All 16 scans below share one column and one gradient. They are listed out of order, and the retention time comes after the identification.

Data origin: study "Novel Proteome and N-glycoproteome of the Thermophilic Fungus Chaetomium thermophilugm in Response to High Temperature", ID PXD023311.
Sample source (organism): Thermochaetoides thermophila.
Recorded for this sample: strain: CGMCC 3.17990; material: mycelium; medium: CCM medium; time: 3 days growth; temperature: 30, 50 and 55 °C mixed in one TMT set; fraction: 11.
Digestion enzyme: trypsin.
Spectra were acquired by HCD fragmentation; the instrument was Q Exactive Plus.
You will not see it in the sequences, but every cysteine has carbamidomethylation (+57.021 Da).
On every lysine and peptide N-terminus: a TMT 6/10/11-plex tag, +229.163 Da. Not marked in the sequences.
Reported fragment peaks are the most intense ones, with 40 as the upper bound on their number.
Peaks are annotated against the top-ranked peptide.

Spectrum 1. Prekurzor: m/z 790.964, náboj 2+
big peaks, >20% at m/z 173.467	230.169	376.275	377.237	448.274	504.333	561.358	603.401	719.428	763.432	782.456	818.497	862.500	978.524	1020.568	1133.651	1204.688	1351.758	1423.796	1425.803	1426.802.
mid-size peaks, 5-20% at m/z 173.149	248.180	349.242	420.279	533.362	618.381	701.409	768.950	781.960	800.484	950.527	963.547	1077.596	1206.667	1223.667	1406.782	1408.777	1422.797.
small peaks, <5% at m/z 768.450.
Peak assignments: 1020.568 -> y7 | 230.169 -> intact tag | 448.274 -> b2 | 561.358 -> b3 | 763.432 -> y4 | 376.275 -> y1 | 1204.688 -> y9 | 377.237 -> b1 | 504.333 -> y2 | 1133.651 -> y8 | 719.428 -> b5 | 978.524 -> b7 | 782.456 -> prec-NH3²⁺ | 862.500 -> y5 | 603.401 -> y3 | 818.497 -> b6 | 1077.596 -> b8 | 781.960 -> prec-H2O²⁺ | 349.242 -> a1 | 963.547 -> y6 | 618.381 -> b4 | 533.362 -> a3 | 420.279 -> a2 | 950.527 -> a7 | 800.484 -> b6-H2O
Suggested sequence: FAIGTVCVQK
P(correct): 0.99
Retention time: 25.1 min

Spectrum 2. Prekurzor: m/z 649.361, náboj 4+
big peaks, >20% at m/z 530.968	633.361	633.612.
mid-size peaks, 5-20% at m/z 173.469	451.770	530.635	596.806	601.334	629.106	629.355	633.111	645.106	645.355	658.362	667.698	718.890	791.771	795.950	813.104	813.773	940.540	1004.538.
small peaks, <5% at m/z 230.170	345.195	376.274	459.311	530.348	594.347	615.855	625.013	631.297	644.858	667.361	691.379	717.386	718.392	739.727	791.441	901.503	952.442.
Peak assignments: 633.612 -> prec-CH4SO⁴⁺ 13C | 633.361 -> prec-CH4SO⁴⁺ | 530.968 -> b8³⁺ | 940.540 -> y7-CH4SO | 667.698 -> b12³⁺ | 1004.538 -> y7 | 645.355 -> prec-NH3⁴⁺ 13C | 451.770 -> b4²⁺ | 645.106 -> prec-NH3⁴⁺ | 795.950 -> b8²⁺ | 601.334 -> b10³⁺ | 625.013 -> b11³⁺ | 230.170 -> intact tag | 530.348 -> y3-CH4SO | 691.379 -> b13³⁺ | 459.311 -> y2-CH4SO | 594.347 -> y3 | 376.274 -> y1 | 644.858 -> prec-H2O⁴⁺ | 901.503 -> b10²⁺
Suggested sequence: EAKDESKDPNAQAM[+15.9949]K
P(correct): 0.99
Retention time: 9.3 min

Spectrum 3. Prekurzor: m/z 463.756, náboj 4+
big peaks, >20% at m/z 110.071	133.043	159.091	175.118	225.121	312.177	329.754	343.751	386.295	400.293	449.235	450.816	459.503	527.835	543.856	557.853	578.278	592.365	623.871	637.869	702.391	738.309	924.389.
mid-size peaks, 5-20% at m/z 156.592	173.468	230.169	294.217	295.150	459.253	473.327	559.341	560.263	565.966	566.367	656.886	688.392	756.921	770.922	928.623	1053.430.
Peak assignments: 110.071 -> H immonium | 175.118 -> y1 | 312.177 -> y2 | 449.235 -> y3 | 159.091 -> W immonium | 578.278 -> y4 | 400.293 -> b3²⁺ | 738.309 -> y5 | 557.853 -> b5²⁺ | 702.391 -> b7²⁺ | 343.751 -> b2²⁺ | 637.869 -> b6²⁺ | 225.121 -> y3²⁺ | 133.043 -> C(cam) immonium | 459.503 -> prec-NH3⁴⁺ | 924.389 -> y6 | 928.623 -> b4 | 459.253 -> prec-H2O⁴⁺ | 230.169 -> intact tag | 294.217 -> b1²⁺ | 1053.430 -> y7 | 295.150 -> y2-NH3 | 560.263 -> y4-H2O | 770.922 -> b8²⁺ | 156.592 -> y2²⁺
Suggested sequence: KVIEWCEHHR
P(correct): 0.99
Retention time: 12.6 min

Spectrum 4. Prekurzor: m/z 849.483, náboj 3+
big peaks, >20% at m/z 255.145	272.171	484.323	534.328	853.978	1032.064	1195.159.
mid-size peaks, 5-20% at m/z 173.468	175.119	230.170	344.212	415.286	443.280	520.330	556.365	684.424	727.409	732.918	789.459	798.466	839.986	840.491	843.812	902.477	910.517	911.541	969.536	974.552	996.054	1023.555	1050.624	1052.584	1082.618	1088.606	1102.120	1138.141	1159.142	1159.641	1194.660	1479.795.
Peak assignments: 1032.064 -> b16²⁺ | 484.323 -> y4 | 853.978 -> b13²⁺ | 534.328 -> b7²⁺ | 255.145 -> y2-NH3 | 272.171 -> y2 | 1479.795 -> y13 | 840.491 -> y7 | 843.812 -> prec-NH3³⁺ | 1052.584 -> y18²⁺ | 443.280 -> b2 | 344.212 -> b1 | 230.170 -> intact tag | 556.365 -> b3 | 684.424 -> b4 | 1088.606 -> b17²⁺ | 1138.141 -> b18²⁺ | 910.517 -> b14²⁺ | 798.466 -> b5 | 1050.624 -> b7-NH3 | 789.459 -> b12²⁺ | 1102.120 -> y19²⁺ | 732.918 -> b11²⁺ | 969.536 -> y8 | 175.119 -> y1 | 1023.555 -> b16-NH3²⁺ | 415.286 -> a2 | 1082.618 -> y9 | 727.409 -> y6 | 974.552 -> b15²⁺
Suggested sequence: NVLQNLRPGGWIEIQDIVPR
P(correct): 0.99
Retention time: 32.8 min

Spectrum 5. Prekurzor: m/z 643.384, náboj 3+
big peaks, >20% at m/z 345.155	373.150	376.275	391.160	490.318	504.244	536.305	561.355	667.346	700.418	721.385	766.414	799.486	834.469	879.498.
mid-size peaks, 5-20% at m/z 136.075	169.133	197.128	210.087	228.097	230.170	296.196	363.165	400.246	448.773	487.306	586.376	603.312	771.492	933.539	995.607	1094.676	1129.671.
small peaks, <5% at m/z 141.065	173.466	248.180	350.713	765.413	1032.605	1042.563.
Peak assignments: 799.486 -> b6 | 700.418 -> b5 | 721.385 -> y4 | 561.355 -> y3 | 376.275 -> y1 | 834.469 -> y5 | 490.318 -> y2 | 995.607 -> b8 | 197.128 -> internal VP | 230.170 -> intact tag | 586.376 -> b4 | 296.196 -> internal VPV | 933.539 -> y6 | 169.133 -> internal VP-CO | 487.306 -> b3 | 771.492 -> a6 | 1094.676 -> b9 | 1032.605 -> y7
Suggested sequence: SLGVNVPVVLCANK
P(correct): 0.99
Retention time: 27.6 min

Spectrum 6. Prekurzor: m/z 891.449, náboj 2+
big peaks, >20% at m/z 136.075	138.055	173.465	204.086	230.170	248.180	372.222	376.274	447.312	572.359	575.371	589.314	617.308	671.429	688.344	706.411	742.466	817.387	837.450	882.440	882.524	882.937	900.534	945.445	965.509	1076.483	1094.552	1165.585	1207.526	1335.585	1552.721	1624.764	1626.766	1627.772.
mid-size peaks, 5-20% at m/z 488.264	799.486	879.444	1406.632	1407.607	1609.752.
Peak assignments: 882.937 -> prec-NH3²⁺ | 230.170 -> intact tag | 945.445 -> b7 | 817.387 -> b6 | 376.274 -> y1 | 617.308 -> b4 | 447.312 -> y2 | 1207.526 -> b9 | 1076.483 -> b8 | 882.440 -> prec-H2O²⁺ | 706.411 -> y4 | 1335.585 -> b10 | 575.371 -> y3 | 837.450 -> y5 | 965.509 -> y6 | 1094.552 -> y7 | 688.344 -> b5 | 1165.585 -> y8 | 589.314 -> a4 | 488.264 -> b3 | 1406.632 -> b11
Suggested sequence: GSNEAEQMMQAK
P(correct): 0.99
Retention time: 18.2 min

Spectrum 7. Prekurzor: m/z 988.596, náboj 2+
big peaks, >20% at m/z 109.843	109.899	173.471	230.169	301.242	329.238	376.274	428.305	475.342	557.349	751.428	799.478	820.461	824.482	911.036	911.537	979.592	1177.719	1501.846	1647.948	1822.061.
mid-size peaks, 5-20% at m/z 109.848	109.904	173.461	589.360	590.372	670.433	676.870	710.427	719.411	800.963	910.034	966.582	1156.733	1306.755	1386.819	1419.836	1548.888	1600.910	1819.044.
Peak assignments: 475.342 -> y2 | 1501.846 -> b9 | 230.169 -> intact tag | 751.428 -> b9²⁺ | 979.592 -> prec-H2O²⁺ | 329.238 -> b1 | 376.274 -> y1 | 557.349 -> b3 | 428.305 -> b2 | 1647.948 -> y10 | 824.482 -> y10²⁺ | 820.461 -> y5 | 799.478 -> b5 | 301.242 -> a1 | 1177.719 -> y6 | 710.427 -> y8²⁺ | 670.433 -> b4 | 589.360 -> y6²⁺ | 1306.755 -> y7 | 590.372 -> y3 | 1156.733 -> b6 | 1600.910 -> b10 | 1419.836 -> y8 | 1548.888 -> y9 | 719.411 -> y4 | 1386.819 -> b8 | 800.963 -> b10²⁺
Suggested sequence: VVELEKTEDVK
P(correct): 0.99
Retention time: 19.6 min

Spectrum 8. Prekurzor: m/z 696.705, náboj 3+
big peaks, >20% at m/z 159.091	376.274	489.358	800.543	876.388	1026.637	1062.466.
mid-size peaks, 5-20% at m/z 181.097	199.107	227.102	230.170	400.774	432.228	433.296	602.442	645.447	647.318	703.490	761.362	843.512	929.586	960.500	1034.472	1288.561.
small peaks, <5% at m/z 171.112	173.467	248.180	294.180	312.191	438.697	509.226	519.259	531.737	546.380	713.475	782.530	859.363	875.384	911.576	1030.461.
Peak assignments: 876.388 -> b6 | 800.543 -> y5 | 159.091 -> W immonium | 489.358 -> y2 | 1062.466 -> b7 | 376.274 -> y1 | 1026.637 -> y7 | 400.774 -> y5²⁺ | 602.442 -> y3 | 199.107 -> internal PT | 227.102 -> internal PE | 703.490 -> y4 | 647.318 -> b4 | 1034.472 -> a7 | 230.170 -> intact tag | 432.228 -> b2 | 761.362 -> b5 | 1288.561 -> b9 | 929.586 -> y6 | 181.097 -> internal PT-H2O | 294.180 -> internal PTI-H2O | 312.191 -> internal PTI | 519.259 -> b3 | 171.112 -> internal PT-CO | 911.576 -> y6-H2O | 859.363 -> b6-NH3 | 782.530 -> y5-H2O
Suggested sequence: SDSQNDWPEPTIIK
P(correct): 0.99
Retention time: 25.1 min

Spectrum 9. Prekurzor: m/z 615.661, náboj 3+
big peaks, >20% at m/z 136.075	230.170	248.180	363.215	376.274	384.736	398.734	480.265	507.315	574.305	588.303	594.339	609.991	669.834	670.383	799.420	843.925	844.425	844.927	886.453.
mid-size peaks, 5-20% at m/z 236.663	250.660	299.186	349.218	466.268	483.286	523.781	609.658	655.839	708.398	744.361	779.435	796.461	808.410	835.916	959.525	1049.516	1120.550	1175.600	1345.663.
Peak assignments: 507.315 -> y2 | 670.383 -> y3 | 886.453 -> y5 | 376.274 -> y1 | 588.303 -> b8²⁺ | 136.075 -> Y immonium | 799.420 -> y4 | 669.834 -> b9²⁺ | 609.991 -> prec-NH3³⁺ | 230.170 -> intact tag | 480.265 -> b6²⁺ | 398.734 -> b5²⁺ | 363.215 -> b4²⁺ | 1049.516 -> y6 | 523.781 -> b7²⁺ | 609.658 -> prec-H2O³⁺ | 779.435 -> b5-NH3 | 250.660 -> b2²⁺ | 483.286 -> b2-NH3 | 796.461 -> b5 | 1175.600 -> b8 | 708.398 -> b4-NH3 | 1120.550 -> y7 | 299.186 -> b3²⁺ | 1345.663 -> y9 | 959.525 -> b6
Suggested sequence: RNPQAYSEYMK
P(correct): 0.99
Retention time: 15.3 min

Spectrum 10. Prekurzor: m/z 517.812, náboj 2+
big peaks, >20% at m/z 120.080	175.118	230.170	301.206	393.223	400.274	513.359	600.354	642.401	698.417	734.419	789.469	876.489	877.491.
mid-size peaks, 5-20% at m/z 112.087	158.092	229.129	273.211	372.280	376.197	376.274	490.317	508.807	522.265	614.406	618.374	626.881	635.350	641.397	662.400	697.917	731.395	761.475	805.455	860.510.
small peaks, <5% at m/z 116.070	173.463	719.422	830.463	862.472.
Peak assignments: 642.401 -> b4 | 175.118 -> y1 | 789.469 -> b5 | 230.170 -> intact tag | 513.359 -> b3 | 393.223 -> y3 | 400.274 -> b2 | 120.080 -> F immonium | 301.206 -> b1 | 734.419 -> y6 | 860.510 -> b6 | 635.350 -> y5 | 158.092 -> y1-NH3 | 229.129 -> y2-NH3 | 273.211 -> a1 | 614.406 -> a4 | 376.197 -> y3-NH3 | 761.475 -> a5 | 372.280 -> a2 | 508.807 -> prec-H2O²⁺ | 522.265 -> y4 | 112.087 -> R-NH3 immonium
Suggested sequence: AVIEFAR
P(correct): 0.99
Retention time: 20.4 min

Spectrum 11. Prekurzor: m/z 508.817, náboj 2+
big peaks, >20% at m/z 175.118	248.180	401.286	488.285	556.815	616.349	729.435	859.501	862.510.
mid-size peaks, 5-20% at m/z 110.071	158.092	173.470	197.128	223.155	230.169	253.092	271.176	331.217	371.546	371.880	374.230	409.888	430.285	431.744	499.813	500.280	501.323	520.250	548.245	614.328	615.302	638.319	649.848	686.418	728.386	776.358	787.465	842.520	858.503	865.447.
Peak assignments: 616.349 -> b4 | 401.286 -> y3 | 729.435 -> b5 | 175.118 -> y1 | 230.169 -> intact tag | 842.520 -> b6 | 271.176 -> y2-NH3 | 686.418 -> y6 | 331.217 -> b1 | 499.813 -> prec-H2O²⁺ | 430.285 -> b2 | 158.092 -> y1-NH3 | 501.323 -> b3
Suggested sequence: TVADIIR
P(correct): 0.99
Retention time: 19.7 min

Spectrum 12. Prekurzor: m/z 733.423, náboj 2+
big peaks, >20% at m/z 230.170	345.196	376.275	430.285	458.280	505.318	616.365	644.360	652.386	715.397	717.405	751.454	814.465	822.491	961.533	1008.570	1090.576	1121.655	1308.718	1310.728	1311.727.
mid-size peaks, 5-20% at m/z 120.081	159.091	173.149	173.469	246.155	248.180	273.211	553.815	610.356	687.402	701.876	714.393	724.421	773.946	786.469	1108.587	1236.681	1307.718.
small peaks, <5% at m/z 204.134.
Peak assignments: 715.397 -> b4 | 345.196 -> b1 | 652.386 -> y3 | 822.491 -> y5 | 458.280 -> b2 | 814.465 -> b5 | 644.360 -> b3 | 230.170 -> intact tag | 751.454 -> y4 | 376.275 -> y1 | 1008.570 -> y6 | 505.318 -> y2 | 430.285 -> a2 | 961.533 -> b6 | 1121.655 -> y7 | 616.365 -> a3 | 1090.576 -> b7 | 724.421 -> prec-H2O²⁺ | 786.469 -> a5 | 687.402 -> a4 | 120.081 -> F immonium | 159.091 -> W immonium
Suggested sequence: DLWAVFEK
P(correct): 0.99
Retention time: 33.7 min

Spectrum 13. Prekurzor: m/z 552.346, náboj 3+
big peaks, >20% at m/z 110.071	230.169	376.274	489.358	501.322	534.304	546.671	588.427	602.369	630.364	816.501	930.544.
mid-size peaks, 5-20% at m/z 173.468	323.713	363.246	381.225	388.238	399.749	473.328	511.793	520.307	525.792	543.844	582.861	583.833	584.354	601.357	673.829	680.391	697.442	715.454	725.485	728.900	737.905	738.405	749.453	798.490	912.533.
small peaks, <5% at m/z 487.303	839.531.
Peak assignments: 489.358 -> y2 | 588.427 -> y3 | 110.071 -> H immonium | 930.544 -> b7 | 376.274 -> y1 | 602.369 -> b4 | 501.322 -> b3 | 534.304 -> b8²⁺ | 546.671 -> prec-NH3³⁺ | 230.169 -> intact tag | 816.501 -> b6 | 715.454 -> b5 | 363.246 -> y4²⁺ | 912.533 -> b7-H2O | 725.485 -> y4 | 798.490 -> b6-H2O | 525.792 -> b8-NH3²⁺ | 584.354 -> b4-H2O | 473.328 -> a3 | 583.833 -> b9²⁺ | 697.442 -> b5-H2O | 839.531 -> y5
Suggested sequence: SLATITNHVLK
P(correct): 0.99
Retention time: 22.4 min

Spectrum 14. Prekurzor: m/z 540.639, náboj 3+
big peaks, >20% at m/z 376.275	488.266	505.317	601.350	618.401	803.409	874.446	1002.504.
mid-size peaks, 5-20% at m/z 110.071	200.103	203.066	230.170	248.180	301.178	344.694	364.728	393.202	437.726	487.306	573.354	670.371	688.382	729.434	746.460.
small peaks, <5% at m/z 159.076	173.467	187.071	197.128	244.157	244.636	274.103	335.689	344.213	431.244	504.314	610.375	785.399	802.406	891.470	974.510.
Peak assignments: 505.317 -> y2 | 803.409 -> b6 | 618.401 -> y3 | 376.275 -> y1 | 601.350 -> b4 | 488.266 -> b3 | 874.446 -> b7 | 1002.504 -> b8 | 729.434 -> y4-NH3 | 688.382 -> b5 | 230.170 -> intact tag | 746.460 -> y4 | 487.306 -> y2-H2O | 203.066 -> internal SD | 573.354 -> a4 | 364.728 -> y4-H2O²⁺ | 200.103 -> internal AQ | 670.371 -> b5-H2O | 974.510 -> a8 | 187.071 -> internal DA | 785.399 -> b6-H2O | 159.076 -> internal DA-CO | 344.213 -> b1 | 274.103 -> internal SDA | 244.157 -> y2-H2O²⁺ | 431.244 -> b2
Suggested sequence: NSGLSDAQLEK
P(correct): 0.99
Retention time: 16.5 min

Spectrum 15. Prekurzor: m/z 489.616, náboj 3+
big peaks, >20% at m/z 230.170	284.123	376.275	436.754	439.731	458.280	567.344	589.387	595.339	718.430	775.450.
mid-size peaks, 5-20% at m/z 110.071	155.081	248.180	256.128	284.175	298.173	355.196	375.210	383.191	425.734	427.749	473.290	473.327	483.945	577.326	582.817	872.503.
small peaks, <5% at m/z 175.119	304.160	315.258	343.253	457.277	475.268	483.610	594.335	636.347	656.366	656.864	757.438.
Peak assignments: 595.339 -> b3 | 458.280 -> b2 | 775.450 -> y5 | 436.754 -> y6²⁺ | 589.387 -> y3 | 567.344 -> a3 | 284.123 -> internal PGE | 439.731 -> b6²⁺ | 230.170 -> intact tag | 376.275 -> y1 | 718.430 -> y4 | 155.081 -> internal PG | 375.210 -> b5²⁺ | 110.071 -> H immonium | 872.503 -> y6 | 298.173 -> b3²⁺ | 383.191 -> internal PGEV | 577.326 -> b3-H2O | 427.749 -> y6-H2O²⁺ | 473.290 -> y2-NH3 | 483.945 -> prec-NH3³⁺ | 343.253 -> b1 | 757.438 -> y5-H2O | 315.258 -> a1 | 483.610 -> prec-H2O³⁺
Suggested sequence: IDHPGEVNK
P(correct): 0.99
Retention time: 11.0 min

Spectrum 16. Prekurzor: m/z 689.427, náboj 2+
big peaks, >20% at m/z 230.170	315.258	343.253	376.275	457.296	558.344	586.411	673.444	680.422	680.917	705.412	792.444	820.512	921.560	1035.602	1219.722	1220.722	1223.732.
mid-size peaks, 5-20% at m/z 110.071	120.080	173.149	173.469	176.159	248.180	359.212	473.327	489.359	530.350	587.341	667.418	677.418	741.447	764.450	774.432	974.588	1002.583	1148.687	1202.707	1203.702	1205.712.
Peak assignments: 230.170 -> intact tag | 586.411 -> y3 | 1035.602 -> y7 | 792.444 -> b5 | 376.275 -> y1 | 673.444 -> y4 | 343.253 -> b1 | 680.917 -> prec-NH3²⁺ | 705.412 -> b4 | 315.258 -> a1 | 820.512 -> y5 | 558.344 -> b3 | 457.296 -> b2 | 921.560 -> y6 | 680.422 -> prec-H2O²⁺ | 677.418 -> a4 | 1002.583 -> b7 | 530.350 -> a3 | 764.450 -> a5 | 489.359 -> y2 | 774.432 -> b5-H2O | 120.080 -> F immonium | 974.588 -> a7
Suggested sequence: INTFSPLK
P(correct): 0.99
Retention time: 24.7 min